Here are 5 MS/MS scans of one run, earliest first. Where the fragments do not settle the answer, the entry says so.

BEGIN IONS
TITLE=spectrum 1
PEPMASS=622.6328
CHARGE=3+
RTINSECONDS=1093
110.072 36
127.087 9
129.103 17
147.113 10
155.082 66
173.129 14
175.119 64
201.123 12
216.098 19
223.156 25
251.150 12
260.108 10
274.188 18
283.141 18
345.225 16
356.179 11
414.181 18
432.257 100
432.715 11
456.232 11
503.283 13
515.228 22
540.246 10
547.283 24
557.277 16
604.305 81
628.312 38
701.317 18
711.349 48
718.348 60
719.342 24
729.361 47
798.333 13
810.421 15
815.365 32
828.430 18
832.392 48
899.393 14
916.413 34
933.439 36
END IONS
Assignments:
mz,ion
175.12,y1
274.19,y2
345.23,y3
432.26,y4
547.28,y5
604.31,y6
718.35,y7
832.39,y8
260.11,b2
701.32,y7-NH3
815.37,y8-NH3
173.13,int. TV-CO
201.12,int. TV
216.10,int. TN
Match: [Carbamidomethyl]-AMQMTLTVTNNGDSAVR (65%) / something else (35%)

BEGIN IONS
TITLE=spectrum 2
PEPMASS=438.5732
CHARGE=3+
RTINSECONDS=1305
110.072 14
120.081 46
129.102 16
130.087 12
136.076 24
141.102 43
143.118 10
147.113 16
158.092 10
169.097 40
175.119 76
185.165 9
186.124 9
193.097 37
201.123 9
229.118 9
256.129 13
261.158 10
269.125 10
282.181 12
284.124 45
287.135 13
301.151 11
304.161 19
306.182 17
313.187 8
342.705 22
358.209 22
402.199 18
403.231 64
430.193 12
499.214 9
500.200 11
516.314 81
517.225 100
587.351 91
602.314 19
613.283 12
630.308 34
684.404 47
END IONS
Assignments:
mz,ion
175.12,y1
304.16,y2
403.23,y3
516.31,y4
587.35,y5
684.40,y6
342.71,y6²⁺
301.15,b2
402.20,b3
517.23,b4
630.31,b5
158.09,y1-NH3
287.14,y2-NH3
284.12,b2-NH3
499.21,b4-H2O
500.20,b4-NH3
613.28,b5-NH3
602.31,a5
141.10,int. PA-CO
169.10,int. PA
201.12,int. DI-CO
229.12,int. DI
282.18,int. IPA
Match: [Carbamidomethyl]-DKTDIPAIVER (50%) / [Carbamidomethyl]-DKTDIPALVER (20%) / something else (30%)

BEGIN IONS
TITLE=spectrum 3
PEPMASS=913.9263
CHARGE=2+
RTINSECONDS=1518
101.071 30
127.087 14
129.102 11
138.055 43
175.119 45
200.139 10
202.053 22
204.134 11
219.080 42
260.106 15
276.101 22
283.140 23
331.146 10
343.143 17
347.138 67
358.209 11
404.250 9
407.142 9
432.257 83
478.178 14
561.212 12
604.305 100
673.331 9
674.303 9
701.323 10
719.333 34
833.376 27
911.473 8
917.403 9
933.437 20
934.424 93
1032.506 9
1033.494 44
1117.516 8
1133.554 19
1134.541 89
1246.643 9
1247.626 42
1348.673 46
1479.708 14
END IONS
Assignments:
mz,ion
175.12,y1
432.26,y4
604.31,y6
719.33,y7
833.38,y8
934.42,y9
1033.49,y10
1134.54,y11
1247.63,y12
1348.67,y13
1479.71,y14
219.08,b2
347.14,b3
478.18,b4
701.32,y7-H2O
917.40,y9-NH3
1117.52,y11-NH3
283.14,b3-CH4SO
561.21,b5-H2O
674.30,b6-H2O
260.11,int. QM
276.10,int. M[Oxidation]Q
407.14,int. M[Oxidation]QM
101.07,imm(Q)
Match: AM[Oxidation]QMTLTVTNN[Deamidated]GDSAVR as its M+1 isotope (90%)
Elemental formula: C72H124N22O29S2
Theoretical neutral mass: 1824.8346 Da
Intensity explained: 79%

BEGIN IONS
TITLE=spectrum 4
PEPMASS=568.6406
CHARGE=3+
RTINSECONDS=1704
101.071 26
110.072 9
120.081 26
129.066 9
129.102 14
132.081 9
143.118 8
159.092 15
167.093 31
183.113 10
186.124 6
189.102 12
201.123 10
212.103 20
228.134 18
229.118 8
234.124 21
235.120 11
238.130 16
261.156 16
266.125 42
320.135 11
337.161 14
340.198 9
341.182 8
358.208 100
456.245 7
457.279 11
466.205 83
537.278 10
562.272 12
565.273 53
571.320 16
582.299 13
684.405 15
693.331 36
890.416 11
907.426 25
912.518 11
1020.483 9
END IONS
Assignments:
mz,ion
261.16,y2
358.21,y3
457.28,y4
571.32,y5
684.41,y6
912.52,y8
266.13,b2
337.16,b3
466.21,b4
565.27,b5
693.33,b6
907.43,b8
129.10,y1-H2O
340.20,y3-H2O
341.18,y3-NH3
167.09,a1
238.13,a2
537.28,a5
201.12,int. EV-CO
212.10,int. PN
228.13,int. VQ
229.12,int. EV
456.25,int. EVQV
101.07,imm(Q)
110.07,imm(H)
Match: [Carbamidomethyl]-HAAEVQVDLINVPNK (60%) / H[Carbamidomethyl]AAEVQVDLINVPNK (15%) / something else (25%)

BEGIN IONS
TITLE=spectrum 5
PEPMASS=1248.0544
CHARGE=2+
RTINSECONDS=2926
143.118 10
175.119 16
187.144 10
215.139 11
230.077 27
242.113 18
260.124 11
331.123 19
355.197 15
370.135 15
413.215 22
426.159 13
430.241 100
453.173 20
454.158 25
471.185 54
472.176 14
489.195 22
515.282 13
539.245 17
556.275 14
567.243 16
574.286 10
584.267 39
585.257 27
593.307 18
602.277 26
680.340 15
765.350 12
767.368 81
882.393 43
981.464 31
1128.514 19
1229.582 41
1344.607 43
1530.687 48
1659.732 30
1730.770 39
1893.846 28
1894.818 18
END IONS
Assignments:
mz,ion
175.12,y1
430.24,y4
593.31,y5
680.34,y6
767.37,y7
882.39,y8
981.46,y9
1229.58,y11
1344.61,y12
1530.69,y13
1659.73,y14
1730.77,y15
1893.85,y16
230.08,b2
331.12,b3
489.20,b5
602.28,b6
765.35,b7
413.22,y4-NH3
370.14,b4-H2O
471.19,b5-H2O
584.27,b6-H2O
574.29,a6
187.14,int. TL-CO
215.14,int. TL
242.11,int. TGT-H2O
260.12,int. TGT
Match: [Carbamidomethyl]-GDTGTLYAEWDTFVDSSYPGTR (75%) / something else (25%)

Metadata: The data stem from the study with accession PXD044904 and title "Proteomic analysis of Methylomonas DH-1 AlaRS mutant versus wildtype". The sample derives from Methylomonas sp. Recorded for this sample: strain: DH-1; material: cells; medium: nitrate mineral salts medium with 20% methane. The digest was prepared with trypsin. Spectra were recorded on Q Exactive Plus using HCD fragmentation.